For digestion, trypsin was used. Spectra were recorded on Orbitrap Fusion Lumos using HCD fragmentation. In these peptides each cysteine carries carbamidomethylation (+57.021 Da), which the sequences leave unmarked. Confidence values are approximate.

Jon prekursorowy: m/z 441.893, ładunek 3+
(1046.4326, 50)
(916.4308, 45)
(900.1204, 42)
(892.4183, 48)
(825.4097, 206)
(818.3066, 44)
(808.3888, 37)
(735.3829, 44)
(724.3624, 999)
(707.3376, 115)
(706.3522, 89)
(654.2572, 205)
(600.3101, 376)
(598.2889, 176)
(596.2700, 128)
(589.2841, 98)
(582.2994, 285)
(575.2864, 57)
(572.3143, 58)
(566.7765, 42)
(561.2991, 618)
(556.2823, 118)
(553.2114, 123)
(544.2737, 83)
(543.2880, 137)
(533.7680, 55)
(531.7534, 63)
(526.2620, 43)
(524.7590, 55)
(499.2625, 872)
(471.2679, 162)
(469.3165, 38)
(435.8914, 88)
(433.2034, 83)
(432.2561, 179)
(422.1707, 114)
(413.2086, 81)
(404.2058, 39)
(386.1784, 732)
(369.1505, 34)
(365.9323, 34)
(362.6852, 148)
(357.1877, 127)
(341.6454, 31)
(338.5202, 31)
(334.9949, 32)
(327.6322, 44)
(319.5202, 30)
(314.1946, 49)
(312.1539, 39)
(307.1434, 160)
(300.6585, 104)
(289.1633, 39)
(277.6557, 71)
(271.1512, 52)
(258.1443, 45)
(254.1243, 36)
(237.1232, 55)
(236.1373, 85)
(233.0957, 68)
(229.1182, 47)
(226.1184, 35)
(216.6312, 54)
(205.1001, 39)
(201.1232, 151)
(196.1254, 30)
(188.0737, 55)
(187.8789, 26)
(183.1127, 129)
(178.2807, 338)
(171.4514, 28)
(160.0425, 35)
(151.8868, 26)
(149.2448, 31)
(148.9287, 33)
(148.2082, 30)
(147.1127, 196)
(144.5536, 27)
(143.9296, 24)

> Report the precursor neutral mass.
First m/z − 1.00728, then × 3: 1322.657 Da.

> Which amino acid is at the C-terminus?
K, lysine.

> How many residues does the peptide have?
Its length is 10 residues.

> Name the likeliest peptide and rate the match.
NRDLTYEREK [firm]

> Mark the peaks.
y1 at 147.11; y3 at 432.26; y3^2 at 216.63; y4 at 561.30; y5 at 724.36; y5^2 at 362.69; y6 at 825.41; y6^2 at 413.21; b2 at 271.15; b3 at 386.18; b4 at 499.26; b5 at 600.31; b5^2 at 300.66; b7 at 892.42; b8^2 at 524.76; b9^2 at 589.28; y2-H2O at 258.14; y4-H2O at 543.29; y4-NH3 at 544.27; y5-H2O at 706.35; y5-NH3 at 707.34; y6-NH3 at 808.39; y6-H2O^2 at 404.21; b2-NH3 at 254.12; b3-NH3 at 369.15; b5-H2O at 582.30; a4 at 471.27; a5 at 572.31; parent-H2O^3 at 435.89; int(DL-CO) at 201.12; int(DL) at 229.12